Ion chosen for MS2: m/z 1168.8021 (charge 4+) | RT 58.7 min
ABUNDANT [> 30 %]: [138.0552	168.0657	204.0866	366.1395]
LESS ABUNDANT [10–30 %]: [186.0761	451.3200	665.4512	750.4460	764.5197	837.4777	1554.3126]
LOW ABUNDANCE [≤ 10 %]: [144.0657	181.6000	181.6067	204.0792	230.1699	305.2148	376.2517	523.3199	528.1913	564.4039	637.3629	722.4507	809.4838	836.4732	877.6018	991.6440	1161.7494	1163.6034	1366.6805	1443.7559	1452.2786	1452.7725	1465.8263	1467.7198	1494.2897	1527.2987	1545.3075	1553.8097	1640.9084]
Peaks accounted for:
ion	m/z
y1+ +K[TMTpro]	451.3200
y2+ +L	564.4039
y3+ +T	665.4512
y4+ +V	764.5197
y5+ +L	877.6018
y6+ +N	991.6440
y8+ +GI	1161.7494
y11+ +GSC[Carbamidomethyl]	1465.8263
b1+ +[TMTpro]-A	376.2517
b2+ +F	523.3199
b3+ +N	637.3629
b4+ +I	750.4460
b5+ +S	837.4777
b8+ +PND	1163.6034
a4+	722.4507
a5+	809.4838
HexNAc fragment oxonium	138.0552
HexNAc fragment oxonium	144.0657
HexNAc-2H2O oxonium	168.0657
HexNAc-H2O oxonium	186.0761
HexNAc oxonium	204.0866
HexHexNAc oxonium	366.1395
Hex2HexNAc oxonium	528.1913
Y0++	1452.2786
Y1++	1553.8097
whole tag	305.2148
Y1++ isotope	1554.3126
Peptide: [TMTpro]-AFNISPNDTSSGSC[Carbamidomethyl]GINLVTLK[TMTpro] with an N-glycan of about 1769 Da, composition not settled (confidence 90%)

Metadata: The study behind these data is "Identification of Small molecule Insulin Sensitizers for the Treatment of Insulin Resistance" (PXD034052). Taxonomy: Mus musculus. The sample: multiplex: pooled TMTpro-16plex channels of mixed experimental conditions. For digestion, trypsin was used. MS2 spectra: HCD, acquired on Orbitrap Eclipse.